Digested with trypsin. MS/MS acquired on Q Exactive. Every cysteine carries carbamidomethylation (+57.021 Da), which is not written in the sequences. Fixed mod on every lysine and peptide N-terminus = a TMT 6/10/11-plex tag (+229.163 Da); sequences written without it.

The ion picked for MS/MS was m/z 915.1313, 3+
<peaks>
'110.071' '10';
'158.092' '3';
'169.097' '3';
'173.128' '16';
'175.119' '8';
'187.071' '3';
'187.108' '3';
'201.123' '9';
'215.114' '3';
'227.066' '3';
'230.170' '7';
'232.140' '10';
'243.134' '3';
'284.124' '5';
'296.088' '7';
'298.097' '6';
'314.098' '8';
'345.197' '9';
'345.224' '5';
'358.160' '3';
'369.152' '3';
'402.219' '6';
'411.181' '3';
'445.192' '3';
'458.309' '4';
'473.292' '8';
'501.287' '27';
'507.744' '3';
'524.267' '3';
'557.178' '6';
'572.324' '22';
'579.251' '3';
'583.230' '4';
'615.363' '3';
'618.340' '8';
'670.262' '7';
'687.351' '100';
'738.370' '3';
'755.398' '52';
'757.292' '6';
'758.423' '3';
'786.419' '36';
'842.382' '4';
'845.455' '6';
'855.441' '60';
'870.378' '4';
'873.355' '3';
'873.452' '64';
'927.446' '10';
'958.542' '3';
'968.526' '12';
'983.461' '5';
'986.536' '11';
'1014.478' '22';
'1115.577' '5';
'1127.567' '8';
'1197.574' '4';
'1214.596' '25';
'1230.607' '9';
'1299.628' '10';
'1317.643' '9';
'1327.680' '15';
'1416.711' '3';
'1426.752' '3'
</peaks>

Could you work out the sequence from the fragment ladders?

Precursor m/z 915.1313, charge 3+, neutral mass 2742.372 Da.

y series from the C-terminal end, starting value H2O + H+ (19.018):
y1 175.119: +156.101 = R
y2 232.140: +57.021 = G
y3 345.224: +113.084 = L/I
y4 458.309: +113.085 = L/I
y5 618.340: +160.031 = C(+57.02)
y6 755.398: +137.058 = H
y8 927.446: +172.048 = maybe D + G; order not shown
y9 1014.478: +87.032 = S
y10 1127.567: +113.089 = L/I
y11 1214.596: +87.029 = S
y12 1327.680: +113.084 = L/I
y13 1426.752: +99.072 = V
MH+ - last y ion: 1316.63 = a stretch that the mass alone does not identify

Here is the b series, read from the N-terminus and starting from a proton (1.007):
b1 345.197: +344.190 = D with the terminal +229.16
b2 402.219: +57.022 = G
b3 501.287: +99.068 = V
b4 572.324: +71.037 = A
b5 687.351: +115.027 = D
b6 786.419: +99.068 = V
b7 873.452: +87.033 = S
b8 986.536: +113.084 = L/I
b9 1115.577: +129.041 = E
b10 1230.607: +115.030 = D
b11 1317.643: +87.036 = S
b12 1416.711: +99.068 = V

These singly charged ions give only part of the sequence: DGVADVSLEDSVLSLS<gap 172.048>HCLLGR. I and L are not distinguished.

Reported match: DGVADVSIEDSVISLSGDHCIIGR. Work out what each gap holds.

- GD: calculated 172.048, observed 172.048
The peptide's calculated mass is 2742.370 Da.

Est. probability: 99%
Peak assignments: {"110.071": "imm. H", "158.092": "y1-NH3", "169.097": "internal-VS-H2O", "173.128": "internal-SI-CO", "175.119": "y1", "187.071": "internal-AD", "187.108": "internal-VS", "201.123": "internal-SI", "215.114": "y2-NH3", "230.170": "whole tag", "232.140": "y2", "243.134": "internal-IE", "298.097": "internal-HC", "345.197": "b1", "345.224": "y3", "358.160": "internal-IED", "402.219": "b2", "411.181": "internal-HCI", "445.192": "internal-SIED", "458.309": "y4", "473.292": "a3", "501.287": "b3", "507.744": "y9^2+", "524.267": "internal-HCII", "572.324": "b4", "618.340": "y5", "687.351": "b5", "738.370": "y6-NH3", "755.398": "y6", "758.423": "a6", "786.419": "b6", "845.455": "a7", "855.441": "b7-H2O", "873.452": "b7", "927.446": "y8", "958.542": "a8", "968.526": "b8-H2O", "986.536": "b8", "1014.478": "y9", "1115.577": "b9", "1127.567": "y10", "1197.574": "y11-NH3", "1214.596": "y11", "1230.607": "b10", "1299.628": "b11-H2O", "1317.643": "b11", "1327.680": "y12", "1416.711": "b12", "1426.752": "y13"}